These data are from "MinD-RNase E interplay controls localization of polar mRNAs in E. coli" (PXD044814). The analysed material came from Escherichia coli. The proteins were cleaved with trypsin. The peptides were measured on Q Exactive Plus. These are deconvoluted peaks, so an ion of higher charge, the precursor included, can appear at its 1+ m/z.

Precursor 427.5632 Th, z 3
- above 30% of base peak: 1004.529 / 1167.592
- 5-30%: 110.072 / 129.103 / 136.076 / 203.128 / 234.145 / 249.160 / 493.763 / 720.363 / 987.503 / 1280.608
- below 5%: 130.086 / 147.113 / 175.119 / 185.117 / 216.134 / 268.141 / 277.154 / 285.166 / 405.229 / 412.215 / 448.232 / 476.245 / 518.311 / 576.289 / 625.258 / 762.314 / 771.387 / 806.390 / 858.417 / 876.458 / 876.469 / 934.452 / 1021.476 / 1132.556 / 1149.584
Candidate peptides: {"IYQRPFGGQSK": "high"}
Elemental formula: C58H89N17O16
Bonds covered: 7 of 10
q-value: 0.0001
From protein: Succinate dehydrogenase flavoprotein subunit (sdhA, P0AC43)
Location: 114-124
Order taken from the database: P5-F6, G7-Q9
Labelled peaks: 129.103: y(1)-H2O | 130.086: y(1)-NH3 | 136.076: imm. Y | 147.113: y(1) | 216.134: y(2)-H2O | 234.145: y(2) | 249.160: a(2) | 277.154: b(2) | 285.166: QR internal | 448.232: YQR internal | 476.245: y(5) | 493.763: y(9)-H2O 2+ | 720.363: y(7) | 876.469: y(8) | 987.503: y(9)-NH3 | 1004.529: y(9) | 1149.584: y(10)-H2O | 1167.592: y(10)